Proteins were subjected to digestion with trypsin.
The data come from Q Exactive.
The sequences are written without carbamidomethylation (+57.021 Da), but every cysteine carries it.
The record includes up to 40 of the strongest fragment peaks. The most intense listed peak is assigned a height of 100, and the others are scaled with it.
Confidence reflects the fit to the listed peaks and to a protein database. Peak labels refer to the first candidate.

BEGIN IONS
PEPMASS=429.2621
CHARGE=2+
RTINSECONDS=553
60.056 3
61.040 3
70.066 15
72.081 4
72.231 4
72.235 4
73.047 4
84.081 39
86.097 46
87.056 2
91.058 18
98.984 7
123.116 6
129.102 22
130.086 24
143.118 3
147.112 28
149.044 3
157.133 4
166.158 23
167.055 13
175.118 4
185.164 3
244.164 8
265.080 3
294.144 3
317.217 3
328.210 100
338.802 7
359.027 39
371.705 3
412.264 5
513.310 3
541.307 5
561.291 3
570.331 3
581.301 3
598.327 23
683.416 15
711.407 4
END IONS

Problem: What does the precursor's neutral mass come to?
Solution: 856.510 Da, from (m/z − 1.00728) × 2.

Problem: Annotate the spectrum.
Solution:
imm K-NH3 84.08
imm L/I 86.10
y1-H2O 129.10
y1-NH3 130.09
y1 147.11
y3 317.22
b4 412.26
a5 513.31
b5 541.31
a6 570.33
b6-NH3 581.30
b6 598.33
a7 683.42
b7 711.41

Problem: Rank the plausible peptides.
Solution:
1. RLAAEGIK [high]

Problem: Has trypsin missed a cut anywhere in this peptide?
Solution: The peptide has 1, after R1.

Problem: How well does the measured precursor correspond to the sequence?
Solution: The m/z should be 429.2638 in theory, so the error is -4.0 ppm.

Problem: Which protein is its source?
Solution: Probable transaldolase (tal, A0A0K2G788), residues 96 to 103.

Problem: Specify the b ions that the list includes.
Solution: b4, b5, b6 and b7.